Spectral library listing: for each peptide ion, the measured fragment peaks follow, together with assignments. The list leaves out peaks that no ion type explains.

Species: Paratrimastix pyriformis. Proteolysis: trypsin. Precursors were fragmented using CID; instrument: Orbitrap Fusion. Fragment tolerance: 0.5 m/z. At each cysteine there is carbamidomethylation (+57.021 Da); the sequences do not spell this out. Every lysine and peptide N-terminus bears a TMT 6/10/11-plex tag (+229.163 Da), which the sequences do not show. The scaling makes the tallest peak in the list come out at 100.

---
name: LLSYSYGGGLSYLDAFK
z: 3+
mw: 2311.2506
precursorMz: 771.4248
peak_list:
  376.2: 47  # y1
  377.2: 10  # y1 13C
  456.4: 6  # b2
  523.4: 56  # y2
  524.4: 16  # y2 13C
  543.4: 3  # b3
  564.5: 14  # b9^2
  594.4: 17  # y3
  595.3: 7  # y3 13C
  621.0: 25  # b10^2
  650.3: 3  # y10^2
  655.6: 23  # b11-H2O^2
  664.5: 19  # b11^2
  679.0: 4  # y11^2
  709.3: 39  # y4
  710.4: 17  # y4 13C
  737.1: 66  # b12-H2O^2
  746.3: 9  # b12^2
  793.5: 10  # b5
  802.7: 37  # b13^2
  822.5: 18  # y5
  823.4: 8  # y5 13C
  860.2: 14  # b14^2
  886.5: 8  # b15-H2O^2
  895.9: 100  # b15^2
  956.4: 6  # b6
  969.5: 71  # b16^2
  1013.5: 10  # b7
  1014.5: 3  # b7 13C
  1072.5: 6  # y7
  1127.7: 5  # b9
  1240.7: 15  # b10
  1241.8: 11  # b10 13C
  1327.7: 4  # b11
How sure: 0.99

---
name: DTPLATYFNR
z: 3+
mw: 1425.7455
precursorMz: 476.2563
peak_list:
  350.8: 8  # y5^2
  414.8: 12  # b6^2
  436.1: 16  # y3
  470.3: 100  # prec-H2O^3
  487.3: 11  # b7-H2O^2
  599.2: 6  # y4
  600.1: 2  # y4 13C
  656.2: 5  # b4
  657.4: 2  # b4 13C
  700.2: 5  # y5
  701.0: 2  # y5 13C
  727.3: 5  # b5
  771.3: 2  # y6
  810.3: 2  # b6-H2O
How sure: 0.99

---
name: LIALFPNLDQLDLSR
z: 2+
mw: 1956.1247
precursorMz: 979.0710
peak_list:
  315.2: 23  # a1
  343.3: 21  # b1
  375.1: 16  # y3
  456.2: 27  # b2
  527.3: 52  # b3
  528.3: 21  # b3 13C
  585.8: 17  # y10^2
  640.4: 69  # b4
  641.5: 21  # b4 13C
  731.3: 51  # y6
  732.3: 26  # y6 13C
  787.4: 100  # b5
  788.5: 43  # b5 13C
  1073.2: 55  # y9
  1170.7: 99  # y10
  1317.7: 47  # y11
How sure: 0.99

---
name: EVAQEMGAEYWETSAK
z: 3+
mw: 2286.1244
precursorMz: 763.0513
peak_list:
  376.2: 91  # y1
  377.2: 19  # y1 13C
  447.3: 78  # y2
  448.3: 21  # y2 13C
  523.3: 16  # b8^2
  534.3: 34  # y3
  535.5: 16  # y3 13C
  557.3: 7  # y7^2
  587.9: 36  # b9^2
  635.3: 40  # y4
  636.4: 11  # y4 13C
  669.5: 35  # b10^2
  746.4: 26  # y5-H2O
  751.4: 34  # y11^2
  786.3: 12  # b5
  787.4: 5  # b5 13C
  827.4: 37  # b12^2
  868.6: 25  # b13-H2O^2
  877.7: 68  # b13^2
  912.4: 100  # b14-H2O^2
  917.4: 12  # b6
  918.5: 9  # b6 13C
  921.3: 19  # b14^2
  932.4: 6  # y6-H2O
  933.5: 13  # y6-NH3
  950.4: 13  # y6
  951.5: 7  # y6 13C
  1045.6: 11  # b8
  1174.6: 27  # b9
  1175.7: 23  # b9 13C
  1337.7: 25  # b10
  1338.7: 18  # b10 13C
How sure: 0.99

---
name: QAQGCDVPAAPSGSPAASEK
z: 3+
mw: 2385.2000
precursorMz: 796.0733
peak_list:
  376.3: 8  # y1
  416.4: 13  # y6^2
  459.8: 4  # y7^2
  494.8: 23  # b7^2
  505.2: 7  # y2
  571.5: 15  # y10-H2O^2
  578.9: 25  # b9^2
  580.5: 100  # y10^2
  592.2: 14  # y3
  593.2: 5  # y3 13C
  607.0: 5  # y11-H2O^2
  614.5: 64  # b10^2
  616.1: 23  # y11^2
  663.3: 10  # y4 or b11^2
  691.3: 11  # y13-NH3^2 or y13-H2O^2
  700.1: 99  # y13^2
  774.4: 6  # b5
  778.2: 9  # b14^2
  831.5: 35  # y6
  832.6: 14  # y6 13C
  889.2: 12  # b17-H2O^2
  918.5: 5  # y7
  975.5: 6  # y8
  988.5: 89  # b7
  1141.7: 9  # y10-H2O
  1156.6: 9  # b9
  1157.6: 6  # b9 13C
  1159.7: 49  # y10
  1160.7: 44  # y10 13C
  1227.6: 43  # b10
  1228.7: 27  # b10 13C
  1398.9: 5  # y13
  1399.8: 4  # y13 13C
How sure: 0.99